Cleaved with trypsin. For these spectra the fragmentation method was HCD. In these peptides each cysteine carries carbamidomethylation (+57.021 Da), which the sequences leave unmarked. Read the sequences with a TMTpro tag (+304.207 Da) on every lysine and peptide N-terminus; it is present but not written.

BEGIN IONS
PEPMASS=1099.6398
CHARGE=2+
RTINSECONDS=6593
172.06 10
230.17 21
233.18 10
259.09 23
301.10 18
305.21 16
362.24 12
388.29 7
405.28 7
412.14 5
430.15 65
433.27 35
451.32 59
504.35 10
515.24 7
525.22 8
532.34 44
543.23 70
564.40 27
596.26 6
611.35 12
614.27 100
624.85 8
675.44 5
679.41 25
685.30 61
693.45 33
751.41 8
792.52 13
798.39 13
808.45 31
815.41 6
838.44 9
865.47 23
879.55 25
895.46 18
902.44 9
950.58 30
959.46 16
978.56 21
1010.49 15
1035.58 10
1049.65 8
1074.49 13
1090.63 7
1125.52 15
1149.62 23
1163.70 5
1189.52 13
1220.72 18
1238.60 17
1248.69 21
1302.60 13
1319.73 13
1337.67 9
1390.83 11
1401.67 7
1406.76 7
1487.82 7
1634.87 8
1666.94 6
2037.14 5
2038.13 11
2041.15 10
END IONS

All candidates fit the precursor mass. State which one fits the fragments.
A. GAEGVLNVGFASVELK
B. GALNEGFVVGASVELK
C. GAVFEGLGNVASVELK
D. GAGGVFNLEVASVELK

Answer: C
How many b and y ions does each candidate match? 12 for A, 12 for B, 24 for C and 14 for D.

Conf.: near certain, 99%
Assignments:
tag ion 305.21
b1 362.24
a2 405.28
b2 433.27
y1 451.32
a3 504.35
b3 532.34
y2 564.40
y3-H2O 675.44
b4 679.41
y3 693.45
y4 792.52
b5 808.45
b6 865.47
y5 879.55
y6 950.58
b7 978.56
b8 1035.58
y7 1049.65
prec-H2O 2+ 1090.63
b9 1149.62
y8 1163.70
y9 1220.72
b10 1248.69
b11 1319.73
y11 1390.83
b12 1406.76
b13-H2O 1487.82
b14 1634.87
y13 1666.94